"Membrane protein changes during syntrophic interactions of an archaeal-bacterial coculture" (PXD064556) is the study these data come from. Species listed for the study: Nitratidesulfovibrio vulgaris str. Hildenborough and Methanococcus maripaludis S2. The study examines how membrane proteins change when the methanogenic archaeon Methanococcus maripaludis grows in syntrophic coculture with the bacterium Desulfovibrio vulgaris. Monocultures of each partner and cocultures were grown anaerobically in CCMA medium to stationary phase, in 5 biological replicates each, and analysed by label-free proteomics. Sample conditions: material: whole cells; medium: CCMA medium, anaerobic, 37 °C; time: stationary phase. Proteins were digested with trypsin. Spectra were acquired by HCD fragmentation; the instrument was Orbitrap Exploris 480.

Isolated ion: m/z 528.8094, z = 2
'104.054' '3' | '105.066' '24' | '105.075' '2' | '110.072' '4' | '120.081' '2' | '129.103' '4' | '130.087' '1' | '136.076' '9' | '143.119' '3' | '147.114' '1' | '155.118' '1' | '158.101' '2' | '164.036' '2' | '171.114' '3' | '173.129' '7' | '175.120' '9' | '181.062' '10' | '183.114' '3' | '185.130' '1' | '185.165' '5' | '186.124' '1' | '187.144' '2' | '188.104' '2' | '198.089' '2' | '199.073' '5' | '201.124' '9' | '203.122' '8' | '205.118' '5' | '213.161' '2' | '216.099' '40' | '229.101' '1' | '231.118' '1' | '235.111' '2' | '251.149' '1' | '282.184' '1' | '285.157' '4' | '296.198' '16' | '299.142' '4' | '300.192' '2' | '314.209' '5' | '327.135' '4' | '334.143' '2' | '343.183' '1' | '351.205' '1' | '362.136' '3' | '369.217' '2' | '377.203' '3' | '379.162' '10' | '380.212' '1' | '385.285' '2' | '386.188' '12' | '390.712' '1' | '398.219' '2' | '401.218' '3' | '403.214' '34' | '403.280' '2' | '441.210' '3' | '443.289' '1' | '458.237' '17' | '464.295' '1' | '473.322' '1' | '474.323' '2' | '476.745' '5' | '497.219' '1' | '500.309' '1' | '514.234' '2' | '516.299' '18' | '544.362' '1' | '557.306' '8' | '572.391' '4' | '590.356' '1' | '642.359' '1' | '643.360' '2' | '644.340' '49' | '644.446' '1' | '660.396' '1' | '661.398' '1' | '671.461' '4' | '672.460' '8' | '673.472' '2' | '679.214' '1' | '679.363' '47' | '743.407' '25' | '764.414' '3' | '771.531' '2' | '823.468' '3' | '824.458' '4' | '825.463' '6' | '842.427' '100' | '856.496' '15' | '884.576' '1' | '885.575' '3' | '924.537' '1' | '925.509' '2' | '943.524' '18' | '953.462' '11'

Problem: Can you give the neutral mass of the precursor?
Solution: That works out to 1055.604 Da: (m/z − 1.00728) × 2.

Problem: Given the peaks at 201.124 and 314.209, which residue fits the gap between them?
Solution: The gap comes to 113.085. The residue that fits is leucine or isoleucine (L/I), residue mass 113.084.

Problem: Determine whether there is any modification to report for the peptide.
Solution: Nope.

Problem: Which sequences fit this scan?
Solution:
1. ISLVSVGPER | 0.99

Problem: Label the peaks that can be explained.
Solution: a2 (173.13), y1 (175.12), b2-H2O (183.11), b2 (201.12), int(SLV-H2O) (282.18), b3-H2O (296.20), int(SLV) (300.19), b3 (314.21), y3 (401.22), y4-NH3 (441.21), y4 (458.24), b5 (500.31), y5 (557.31), y6 (644.34), y7 (743.41), y8 (856.50), y9-H2O (925.51), y9 (943.52)
Probably mixed in: SQYYIPMR (2+, m/z 529.26): b2 (216.10), b3 (379.16), y3 (403.21), y4 (516.30), y5 (679.36), y6 (842.43)